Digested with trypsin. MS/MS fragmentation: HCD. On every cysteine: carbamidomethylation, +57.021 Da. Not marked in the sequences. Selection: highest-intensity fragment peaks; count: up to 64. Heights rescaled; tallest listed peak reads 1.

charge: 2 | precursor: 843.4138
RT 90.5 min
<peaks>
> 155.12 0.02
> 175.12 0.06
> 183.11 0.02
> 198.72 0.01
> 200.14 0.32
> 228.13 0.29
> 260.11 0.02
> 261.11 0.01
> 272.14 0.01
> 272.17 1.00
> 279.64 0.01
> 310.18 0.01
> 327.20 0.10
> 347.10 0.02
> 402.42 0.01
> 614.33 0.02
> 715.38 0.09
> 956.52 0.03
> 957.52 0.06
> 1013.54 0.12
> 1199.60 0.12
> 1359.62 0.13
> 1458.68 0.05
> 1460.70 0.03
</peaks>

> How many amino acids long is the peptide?
16 residues long.

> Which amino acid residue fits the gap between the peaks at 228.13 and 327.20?
A residue mass of 99.07, that of valine (V), matches the observed gap of 99.07.

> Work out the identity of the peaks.
| m/z | ion |
|---|---|
| 175.12 | y1 |
| 272.17 | y2 |
| 614.33 | y5 |
| 715.38 | y6 |
| 956.52 | y9 |
| 1013.54 | y10 |
| 1199.60 | y12 |
| 1359.62 | y13 |
| 1458.68 | y14 |
| 228.13 | b2 |
| 327.20 | b3 |
| 310.18 | b3-NH3 |
| 200.14 | a2 |
| 260.11 | internal-VC |
| 347.10 | internal-CGE |

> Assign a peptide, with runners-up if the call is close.
NIVCGEGGALTINDPR
Est. probability: 99%

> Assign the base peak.
That's y2 at m/z 272.17, in other words the last 2 residues (PR), charge 1+.